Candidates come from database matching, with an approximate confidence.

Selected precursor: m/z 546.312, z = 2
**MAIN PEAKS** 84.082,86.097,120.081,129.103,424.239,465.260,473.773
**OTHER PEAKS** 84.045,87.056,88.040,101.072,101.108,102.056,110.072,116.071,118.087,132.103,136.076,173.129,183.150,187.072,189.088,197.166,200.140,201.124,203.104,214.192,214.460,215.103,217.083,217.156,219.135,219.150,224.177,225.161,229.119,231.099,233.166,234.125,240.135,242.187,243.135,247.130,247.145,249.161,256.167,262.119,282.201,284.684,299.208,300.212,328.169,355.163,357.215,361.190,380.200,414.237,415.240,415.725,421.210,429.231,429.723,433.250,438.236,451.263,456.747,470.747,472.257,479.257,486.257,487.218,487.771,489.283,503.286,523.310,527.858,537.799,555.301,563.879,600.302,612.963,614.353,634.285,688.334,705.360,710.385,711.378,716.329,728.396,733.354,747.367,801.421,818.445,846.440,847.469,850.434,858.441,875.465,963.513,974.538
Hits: {"KIDEKNFVV": "99%"}
Molecular formula: C50H82N12O15
Theoretical neutral mass: 1090.6023 Da
Explained intensity: 38%
Ions assigned: 118.09 -> y1 +V; 217.16 -> y2 +V; 850.43 -> y7; 963.51 -> y8 +I; 242.19 -> b2 +KI; 357.22 -> b3 +D; 486.26 -> b4 +E; 614.35 -> b5 +K; 728.40 -> b6 +N; 875.47 -> b7 +F; 438.24 -> b7^2+; 974.54 -> b8 +V; 487.77 -> b8^2+; 224.18 -> b2-H2O; 225.16 -> b2-NH3; 710.39 -> b6-H2O; 858.44 -> b7-NH3; 429.23 -> b7-H2O^2+; 429.72 -> b7-NH3^2+; 479.26 -> b8-NH3^2+; 101.11 -> a1; 214.19 -> a2; 847.47 -> a7; 537.80 -> precursor-NH3^2+; 361.19 -> internal-NFV; 487.22 -> internal-DEKN; 489.28 -> internal-KNFV; 84.05 -> E-H2O immonium; 84.08 -> K-NH3 immonium; 86.10 -> L/I immonium; 87.06 -> N immonium; 88.04 -> D immonium; 102.06 -> E immonium; 120.08 -> F immonium

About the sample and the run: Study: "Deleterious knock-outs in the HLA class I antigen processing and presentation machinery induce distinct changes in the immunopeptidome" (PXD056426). Sample origin: Homo sapiens. Experimental condition: strain: HAP1; material: cultured cells; extract: HLA class I immunopeptides (W6/32 immunoprecipitation). Measurement was carried out with no protease digestion. Peptides were fragmented with HCD and the spectra were recorded on Q Exactive HF.